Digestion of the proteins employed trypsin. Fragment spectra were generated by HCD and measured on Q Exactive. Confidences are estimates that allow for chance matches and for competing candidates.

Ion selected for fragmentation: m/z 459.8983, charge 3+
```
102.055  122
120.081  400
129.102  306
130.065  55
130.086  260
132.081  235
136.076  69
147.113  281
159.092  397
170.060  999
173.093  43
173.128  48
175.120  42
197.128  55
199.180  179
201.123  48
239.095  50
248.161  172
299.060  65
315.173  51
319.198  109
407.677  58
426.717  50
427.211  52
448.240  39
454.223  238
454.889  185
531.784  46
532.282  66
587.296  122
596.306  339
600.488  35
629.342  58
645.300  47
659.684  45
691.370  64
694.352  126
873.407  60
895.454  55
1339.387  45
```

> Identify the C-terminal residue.
Lysine [K].

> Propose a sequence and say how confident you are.
WERPFDVEATK (prob. 0.99)

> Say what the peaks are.
102.06 [immonium E]; 120.08 [immonium F]; 129.10 [y1-18]; 130.09 [y1-17]; 147.11 [y1]; 159.09 [immonium W]; 173.09 [int. AT]; 248.16 [y2]; 319.20 [y3]; 407.68 [b6-17^2]; 448.24 [y4]; 454.22 [p-17^3]; 531.78 [y9^2]; 587.30 [y10-18^2]; 596.31 [y10^2]

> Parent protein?
Alpha-1-antitrypsin (SERPINA1, F6U0C8), residues 258 to 268; the same sequence is also encoded elsewhere (other genes: 1).

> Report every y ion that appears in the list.
y1, y2, y3, y4, y9 and y10.

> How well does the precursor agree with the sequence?
Since the calculated m/z is 459.8981, the error works out to +0.4 ppm.